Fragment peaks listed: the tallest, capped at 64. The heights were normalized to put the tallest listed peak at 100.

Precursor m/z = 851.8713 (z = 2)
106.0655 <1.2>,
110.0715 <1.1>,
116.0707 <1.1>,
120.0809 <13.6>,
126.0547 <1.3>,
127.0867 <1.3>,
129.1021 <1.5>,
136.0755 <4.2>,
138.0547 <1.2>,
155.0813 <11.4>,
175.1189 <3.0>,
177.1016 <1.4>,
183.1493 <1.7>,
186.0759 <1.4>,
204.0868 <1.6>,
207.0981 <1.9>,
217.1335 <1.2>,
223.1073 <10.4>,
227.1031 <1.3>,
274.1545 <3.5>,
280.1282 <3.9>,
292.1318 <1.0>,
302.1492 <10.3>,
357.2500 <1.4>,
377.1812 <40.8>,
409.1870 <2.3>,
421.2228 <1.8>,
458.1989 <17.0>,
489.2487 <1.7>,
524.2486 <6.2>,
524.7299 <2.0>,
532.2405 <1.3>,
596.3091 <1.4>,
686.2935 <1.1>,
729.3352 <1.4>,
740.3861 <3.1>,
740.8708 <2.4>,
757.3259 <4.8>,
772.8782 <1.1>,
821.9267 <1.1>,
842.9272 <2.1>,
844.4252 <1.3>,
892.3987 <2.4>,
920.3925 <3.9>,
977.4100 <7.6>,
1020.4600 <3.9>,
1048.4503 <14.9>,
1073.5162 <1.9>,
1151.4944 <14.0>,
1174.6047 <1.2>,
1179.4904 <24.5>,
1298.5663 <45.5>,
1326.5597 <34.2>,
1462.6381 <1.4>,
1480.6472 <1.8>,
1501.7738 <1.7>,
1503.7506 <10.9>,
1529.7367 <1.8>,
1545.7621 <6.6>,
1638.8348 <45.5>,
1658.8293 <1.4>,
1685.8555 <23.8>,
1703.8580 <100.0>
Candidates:
1. GREDPMAYGAMFPGFG - secure, 99%
Mods: none | Elemental formula: C76H107N19O22S2 | Mass error: +0.1 ppm | Protein: Ameloblastin (AMBN, Q9NP70) | Protein positions: 268-283 | Protein's organism: Homo sapiens | Neutral mass: 1701.728 Da
Peak labels:
  120.08 Imm-F
  136.08 Imm-Y
  223.11 y2
  280.13 y3
  302.15 int. FPG
  377.18 y4
  458.20 b4
  524.25 y5
  524.73 b10(2+)
  686.29 b6
  729.34 a7
  757.33 b7
  892.40 a8
  920.39 b8
  977.41 b9
  1020.46 a10
  1048.45 b10
  1151.49 a11
  1179.49 b11
  1298.57 a12
  1326.56 b12

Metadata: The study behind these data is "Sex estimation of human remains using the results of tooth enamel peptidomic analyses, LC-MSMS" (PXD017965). The specimen is from Homo sapiens. Sample details: material: tooth enamel (archaeological remains). Prep note: protease digestion skipped. Tandem mass spectra were obtained on Q Exactive.